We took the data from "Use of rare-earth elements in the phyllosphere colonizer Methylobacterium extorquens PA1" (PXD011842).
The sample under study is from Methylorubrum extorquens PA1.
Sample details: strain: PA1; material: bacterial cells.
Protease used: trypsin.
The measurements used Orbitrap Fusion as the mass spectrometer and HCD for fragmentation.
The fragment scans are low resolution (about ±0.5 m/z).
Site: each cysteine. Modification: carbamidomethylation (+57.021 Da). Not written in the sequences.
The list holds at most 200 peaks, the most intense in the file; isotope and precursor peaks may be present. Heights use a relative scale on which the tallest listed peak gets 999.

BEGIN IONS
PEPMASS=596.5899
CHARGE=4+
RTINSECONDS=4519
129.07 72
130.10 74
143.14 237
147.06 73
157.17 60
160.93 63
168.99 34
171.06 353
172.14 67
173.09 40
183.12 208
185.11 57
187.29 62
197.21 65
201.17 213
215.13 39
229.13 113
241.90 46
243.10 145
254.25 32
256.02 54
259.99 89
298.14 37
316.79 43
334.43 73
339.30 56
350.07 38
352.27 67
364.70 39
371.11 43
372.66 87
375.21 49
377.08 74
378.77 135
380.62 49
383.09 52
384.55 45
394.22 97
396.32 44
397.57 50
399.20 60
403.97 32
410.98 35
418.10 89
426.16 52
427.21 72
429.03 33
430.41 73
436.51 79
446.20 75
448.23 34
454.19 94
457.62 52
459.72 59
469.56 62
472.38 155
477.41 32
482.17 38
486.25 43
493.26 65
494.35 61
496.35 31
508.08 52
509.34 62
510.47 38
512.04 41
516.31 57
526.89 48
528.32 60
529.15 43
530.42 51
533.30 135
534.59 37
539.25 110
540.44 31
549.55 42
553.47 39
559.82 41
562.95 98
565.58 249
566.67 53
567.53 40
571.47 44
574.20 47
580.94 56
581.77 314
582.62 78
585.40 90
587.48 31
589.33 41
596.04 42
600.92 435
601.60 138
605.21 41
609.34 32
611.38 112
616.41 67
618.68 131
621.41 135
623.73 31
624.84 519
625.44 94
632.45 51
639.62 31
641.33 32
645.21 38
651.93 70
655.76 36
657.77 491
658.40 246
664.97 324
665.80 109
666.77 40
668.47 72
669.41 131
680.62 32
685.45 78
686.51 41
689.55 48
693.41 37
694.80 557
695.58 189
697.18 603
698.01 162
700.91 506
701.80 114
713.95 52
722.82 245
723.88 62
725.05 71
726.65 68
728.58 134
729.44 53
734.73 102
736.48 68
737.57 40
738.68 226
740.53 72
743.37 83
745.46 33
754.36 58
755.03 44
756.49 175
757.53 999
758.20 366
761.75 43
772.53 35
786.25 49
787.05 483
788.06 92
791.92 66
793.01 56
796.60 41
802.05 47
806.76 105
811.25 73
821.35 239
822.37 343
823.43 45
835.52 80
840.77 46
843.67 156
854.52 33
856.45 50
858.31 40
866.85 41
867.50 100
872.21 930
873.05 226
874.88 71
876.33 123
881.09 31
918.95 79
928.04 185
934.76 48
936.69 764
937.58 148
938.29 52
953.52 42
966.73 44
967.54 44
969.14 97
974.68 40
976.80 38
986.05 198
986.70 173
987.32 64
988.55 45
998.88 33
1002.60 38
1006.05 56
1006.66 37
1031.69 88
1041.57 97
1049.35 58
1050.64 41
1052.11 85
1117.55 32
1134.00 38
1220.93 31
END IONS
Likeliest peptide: IGLEVEGIEDKAAALRPYVIAR
Confidence: about even, 50%
Also possible: IGLEVEGLEDKAAALRPYVIAR - about even, 50%
These differ only by I and L, which have the same mass.
Measured neutral mass: 2382.330 Da
Annotated peaks for the leading candidate:
y_5	621.41
y_10²⁺	565.58
y_11²⁺	600.92
y_12²⁺	664.97
y_13²⁺	722.82
y_14²⁺	787.05
y_15²⁺	843.67
y_15³⁺	562.95
y_16²⁺	872.21
y_16³⁺	581.77
y_17²⁺	936.69
y_17³⁺	624.84
y_18²⁺	986.05
y_18³⁺	657.77
y_19³⁺	700.91
y_20³⁺	738.68
y_21³⁺	757.53
b_2	171.06
b_6	641.33
y_2-NH3	229.13
a_2	143.14
y_9-NH3 or y_19-H2O²⁺	1041.57